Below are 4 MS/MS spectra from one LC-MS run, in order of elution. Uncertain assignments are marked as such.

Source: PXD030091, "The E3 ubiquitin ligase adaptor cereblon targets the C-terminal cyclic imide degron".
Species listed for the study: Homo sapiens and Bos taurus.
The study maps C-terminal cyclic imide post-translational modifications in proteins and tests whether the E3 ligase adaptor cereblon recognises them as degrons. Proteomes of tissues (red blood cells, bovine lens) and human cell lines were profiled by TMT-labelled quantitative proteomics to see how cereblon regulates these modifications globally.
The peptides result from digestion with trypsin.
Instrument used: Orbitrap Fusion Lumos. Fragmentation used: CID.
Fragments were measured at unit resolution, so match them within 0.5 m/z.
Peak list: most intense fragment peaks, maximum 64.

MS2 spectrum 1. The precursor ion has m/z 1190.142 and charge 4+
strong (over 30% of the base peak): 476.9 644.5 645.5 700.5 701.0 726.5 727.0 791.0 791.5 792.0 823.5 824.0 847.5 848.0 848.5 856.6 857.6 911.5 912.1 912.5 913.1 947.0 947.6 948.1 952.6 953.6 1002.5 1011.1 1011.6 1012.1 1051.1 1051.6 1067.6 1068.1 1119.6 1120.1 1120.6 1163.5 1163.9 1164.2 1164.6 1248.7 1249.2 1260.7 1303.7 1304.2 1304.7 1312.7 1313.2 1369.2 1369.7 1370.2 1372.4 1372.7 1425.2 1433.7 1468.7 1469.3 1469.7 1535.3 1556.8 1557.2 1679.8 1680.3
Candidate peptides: {"(+229.16)-K(+229.16)LHDEEIQELQAQIQEQ(+0.98)HVQIDMDVSK(+229.16)PDLTAALR": 0.50, "(+229.16)-K(+229.16)LHDEEIQELQAQIQ(+0.98)EQHVQIDMDVSK(+229.16)PDLTAALR": 0.10, "(+229.16)-K(+229.16)LHDEEIQELQAQIQEQHVQ(+0.98)IDMDVSK(+229.16)PDLTAALR": 0.10, "(+229.16)-K(+229.16)LHDEEIQ(+0.98)ELQAQIQEQHVQIDMDVSK(+229.16)PDLTAALR": 0.05}
The site of the modification is ambiguous.
Peak identities, taking the likeliest candidate:
ion	m/z
b_4^2	476.9
y_6	644.5
b_2	700.5
b_8^2	726.5
b_9^2	791.0
b_10^2	847.5
y_8	856.6
y_8 M+1	857.6
b_11^2	911.5
b_12^2	947.0
b_4	952.6
b_4 M+1	953.6
b_13^2	1011.1
y_17^2	1051.1
b_14^2	1067.6
y_18^2	1119.6
y_20^2	1248.7
b_17^2	1260.7
y_21^2	1312.7
y_22^2	1369.2
y_24^2	1469.3
b_22^2	1557.2
b_24^2	1680.3

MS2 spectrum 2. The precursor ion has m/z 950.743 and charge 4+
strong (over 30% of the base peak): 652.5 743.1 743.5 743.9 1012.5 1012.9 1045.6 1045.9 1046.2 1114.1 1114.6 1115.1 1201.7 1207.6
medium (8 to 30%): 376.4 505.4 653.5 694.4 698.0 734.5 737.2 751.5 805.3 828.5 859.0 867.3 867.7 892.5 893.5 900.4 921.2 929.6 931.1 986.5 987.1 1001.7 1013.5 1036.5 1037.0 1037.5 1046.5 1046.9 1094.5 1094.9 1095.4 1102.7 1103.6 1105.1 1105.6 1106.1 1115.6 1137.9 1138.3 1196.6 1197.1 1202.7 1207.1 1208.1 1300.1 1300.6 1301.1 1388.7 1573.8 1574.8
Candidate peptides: {"(+229.16)-VNYQTGPIVWGEPGTN(+0.98)GQHAFYQLIHQGTK(+229.16)": 0.30, "(+229.16)-VNYQTGPIVWGEPGTNGQHAFYQLIHQ(+0.98)GTK(+229.16)": 0.25, "(+229.16)-VNYQTGPIVWGEPGTNGQHAFYQ(+0.98)LIHQGTK(+229.16)": 0.15, "(+229.16)-VNYQTGPIVWGEPGTNGQ(+0.98)HAFYQLIHQGTK(+229.16)": 0.10}
The site of the modification is ambiguous.
Protein: Glucose-6-phosphate isomerase (GPI, Q3ZBD7); Location: 371-400
Peak identities, taking the likeliest candidate:
ion	m/z
y_1	376.4
b_4	734.5
y_18^3	743.5
y_20^3	805.3
y_21^3	867.3
b_6	892.5
b_6 M+1	893.5
y_22^3 or y_13^2	900.4
y_15^2	986.5
y_16^2	1037.5
b_8	1102.7
b_8 M+1	1103.6
y_18^2	1114.6
b_9	1201.7
b_9 M+1	1202.7
y_20^2	1207.6
y_21^2	1300.6
b_12	1573.8
b_12 M+1	1574.8

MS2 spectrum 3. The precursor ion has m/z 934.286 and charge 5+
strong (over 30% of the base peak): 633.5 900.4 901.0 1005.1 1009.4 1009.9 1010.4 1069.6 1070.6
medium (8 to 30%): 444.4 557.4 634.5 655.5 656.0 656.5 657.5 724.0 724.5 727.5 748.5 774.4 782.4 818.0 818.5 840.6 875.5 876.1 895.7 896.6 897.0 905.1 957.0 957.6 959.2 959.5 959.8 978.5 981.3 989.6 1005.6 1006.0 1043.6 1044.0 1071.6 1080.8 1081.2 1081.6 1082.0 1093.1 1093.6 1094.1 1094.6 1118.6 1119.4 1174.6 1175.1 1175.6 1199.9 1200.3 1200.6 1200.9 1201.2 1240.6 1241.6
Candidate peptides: {"(+229.16)-VDIVAINDPFIDLHYMVYMFQYDSTHGK(+229.16)FN(+0.98)GTVK(+229.16) with an M+1 precursor": 0.90}
PTMs: a TMT 6/10/11-plex tag on the N-terminus, a TMT 6/10/11-plex tag on K28, deamidation on N30 and a TMT 6/10/11-plex tag on K34; Share of listed intensity explained: 38%; Residues the ladder does not order: V1-D2, N7-D8, P9-L13, Y15-M16, M19-Q21, S24-T25, G27-K28, G31-K34
Peak identities:
ion	m/z
b_2	444.4
b_3	557.4
y_4	633.5
y_4 M+1	634.5
y_8^2	655.5
b_4	656.5
b_4 M+1	657.5
y_9^2	724.0
b_5	727.5
y_5	748.5
y_11^2	818.0
b_6	840.6
y_12^2	875.5
y_6	895.7
b_14^2	896.6
y_13^2	957.0
y_21^3	1005.1
b_16^2	1043.6
b_8	1069.6
b_8 M+1	1070.6
b_17^2	1093.1
b_18^2	1174.6

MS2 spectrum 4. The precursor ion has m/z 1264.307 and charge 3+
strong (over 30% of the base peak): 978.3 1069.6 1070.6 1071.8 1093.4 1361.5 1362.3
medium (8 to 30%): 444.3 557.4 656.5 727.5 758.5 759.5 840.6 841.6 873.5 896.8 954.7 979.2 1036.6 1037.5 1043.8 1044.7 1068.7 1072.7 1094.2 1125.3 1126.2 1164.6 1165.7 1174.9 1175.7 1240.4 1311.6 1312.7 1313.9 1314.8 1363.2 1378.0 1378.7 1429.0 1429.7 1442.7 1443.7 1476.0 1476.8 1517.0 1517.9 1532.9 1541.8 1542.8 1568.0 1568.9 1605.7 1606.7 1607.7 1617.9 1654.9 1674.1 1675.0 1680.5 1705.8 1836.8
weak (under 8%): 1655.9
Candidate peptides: {"(+229.16)-VDIVAINDPFIDLHYMVYMFQ(+0.98)YDSTHGK(+229.16)": 0.65, "(+229.16)-VDIVAINDPFIDLHYMVYMFQYDSTHGK(+229.16) with an M+1 precursor": 0.20}
Either deamidation, or the instrument picked a heavier isotope.
Peak identities, taking the likeliest candidate:
ion	m/z
b_2	444.3
b_3	557.4
b_4	656.5
b_5	727.5
y_5	758.5
y_5 M+1	759.5
b_6	840.6
b_6 M+1	841.6
y_6	873.5
b_14^2	896.8
b_7	954.7
b_15^2	978.3
y_7	1036.6
y_7 M+1	1037.5
b_16^2	1043.8
b_8	1069.6
b_8 M+1	1070.6
b_17^2	1093.4
b_18^2	1174.9
b_19^2	1240.4
y_9	1312.7
b_20^2 or b_10	1313.9
y_20^2	1361.5
y_10	1443.7
y_23^2	1532.9
b_12	1541.8
b_12 M+1	1542.8
y_11	1606.7
y_11 M+1	1607.7
y_25^2	1617.9
b_13	1654.9
b_13 M+1	1655.9
y_12	1705.8
y_13	1836.8